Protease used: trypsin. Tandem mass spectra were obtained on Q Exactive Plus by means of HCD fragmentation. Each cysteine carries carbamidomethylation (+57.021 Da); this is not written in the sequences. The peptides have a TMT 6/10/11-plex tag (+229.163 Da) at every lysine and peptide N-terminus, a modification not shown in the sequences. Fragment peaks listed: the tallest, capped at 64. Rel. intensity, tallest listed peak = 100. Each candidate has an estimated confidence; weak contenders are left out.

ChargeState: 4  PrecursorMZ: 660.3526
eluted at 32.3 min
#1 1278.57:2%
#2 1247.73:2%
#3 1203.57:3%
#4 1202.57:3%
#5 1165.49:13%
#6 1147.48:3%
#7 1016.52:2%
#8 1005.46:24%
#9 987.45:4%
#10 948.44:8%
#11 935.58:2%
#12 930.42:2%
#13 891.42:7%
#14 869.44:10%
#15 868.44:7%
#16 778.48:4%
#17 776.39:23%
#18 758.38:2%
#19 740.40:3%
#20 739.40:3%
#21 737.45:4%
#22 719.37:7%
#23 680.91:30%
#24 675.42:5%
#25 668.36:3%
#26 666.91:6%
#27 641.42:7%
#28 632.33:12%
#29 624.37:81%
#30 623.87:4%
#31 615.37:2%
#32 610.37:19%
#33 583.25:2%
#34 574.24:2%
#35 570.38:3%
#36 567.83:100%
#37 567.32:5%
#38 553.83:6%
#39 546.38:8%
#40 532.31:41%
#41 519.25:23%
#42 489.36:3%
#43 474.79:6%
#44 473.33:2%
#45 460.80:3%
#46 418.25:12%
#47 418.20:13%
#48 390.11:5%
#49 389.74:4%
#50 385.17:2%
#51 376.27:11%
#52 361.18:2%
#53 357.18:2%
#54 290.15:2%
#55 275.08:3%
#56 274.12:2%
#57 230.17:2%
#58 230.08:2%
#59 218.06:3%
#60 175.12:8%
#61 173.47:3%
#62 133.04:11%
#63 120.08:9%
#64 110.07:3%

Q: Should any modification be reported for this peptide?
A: None to report.

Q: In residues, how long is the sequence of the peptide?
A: The peptide is 24 residues long.

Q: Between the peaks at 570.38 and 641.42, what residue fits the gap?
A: Spacing 71.04 -> alanine (A), residue mass 71.04.

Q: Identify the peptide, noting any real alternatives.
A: NLIAHGIDALIICGGDGSLTGADR
Confidence: 0.99
Other possibilities: nothing close

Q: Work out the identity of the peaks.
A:
  175.12 y1
  290.15 y2
  361.18 y3
  418.20 y4
  519.25 y5
  632.33 y6
  719.37 y7
  776.39 y8
  891.42 y9
  948.44 y10
  1005.46 y11
  1165.49 y12
  583.25 y12^2
  1278.57 y13
  570.38 b3
  641.42 b4
  778.48 b5
  389.74 b5^2
  418.25 b6^2
  474.79 b7^2
  532.31 b8^2
  567.83 b9^2
  1247.73 b10
  624.37 b10^2
  680.91 b11^2
  737.45 b12^2
  758.38 y8-H2O
  930.42 y10-H2O
  987.45 y11-H2O
  1147.48 y12-H2O
  574.24 y12-H2O^2
  615.37 b10-H2O^2
  218.06 internal CG
  230.08 internal GGD
  274.12 internal IC
  275.08 internal CGG
  357.18 internal GIDA
  390.11 internal CGGD
  110.07 imm H
  133.04 imm C(cam)
  230.17 tag ion

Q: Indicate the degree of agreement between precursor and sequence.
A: Calculated m/z 660.3510 implies an error of +2.5 ppm.

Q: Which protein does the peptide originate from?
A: ATP-dependent 6-phosphofructokinase (CTHT_0014530, G0S1R4, Chaetomium thermophilum), residues 244 to 267.

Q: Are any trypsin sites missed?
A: Missed cleavages: none.